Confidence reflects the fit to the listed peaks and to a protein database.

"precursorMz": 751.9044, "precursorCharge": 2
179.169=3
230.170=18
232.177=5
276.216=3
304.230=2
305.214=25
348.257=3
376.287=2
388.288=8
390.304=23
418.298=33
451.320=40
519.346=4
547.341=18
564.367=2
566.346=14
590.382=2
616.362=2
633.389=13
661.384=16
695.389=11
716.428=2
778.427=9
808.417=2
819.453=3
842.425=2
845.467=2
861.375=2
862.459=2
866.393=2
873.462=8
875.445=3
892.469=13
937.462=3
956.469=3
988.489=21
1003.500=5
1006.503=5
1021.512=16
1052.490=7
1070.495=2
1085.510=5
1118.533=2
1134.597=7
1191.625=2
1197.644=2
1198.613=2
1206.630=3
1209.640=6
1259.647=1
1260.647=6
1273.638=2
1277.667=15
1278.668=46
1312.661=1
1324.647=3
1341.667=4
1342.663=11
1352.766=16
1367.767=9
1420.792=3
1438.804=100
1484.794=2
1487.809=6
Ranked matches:
#1 [+304.2071]-IENM[+15.9949]EDK[+304.2071]	99%
Precursor error: -0.1 ppm; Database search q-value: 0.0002; Protein match: Myosin-binding protein C, cardiac-type (Mybpc3, O70468); Position in protein: 1045-1051; Organism: Mus musculus; Measured neutral mass: 1501.794 Da
Annotation: 305.214 tag ion | 390.304 a1 | 418.298 b1 | 451.320 y1 | 519.346 a2 | 547.341 b2 | 566.346 y2 | 633.389 a3 | 661.384 b3 | 695.389 y3 | 778.427 y4-CH4SO | 808.417 b4 | 842.425 y4 | 873.462 b5-CH4SO | 892.469 y5-CH4SO | 937.462 b5 | 956.469 y5 | 988.489 b6-CH4SO | 1021.512 y6-CH4SO | 1052.490 b6 | 1085.510 y6

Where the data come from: The sample was obtained from Mus musculus. Sample conditions: strain: C57BL/6J; genotype: wild type; mixed in run: ages 6, 15, 24 and 30 months. The peptides come from proteins digested with trypsin. The experiment used Orbitrap Fusion Lumos as its mass spectrometer.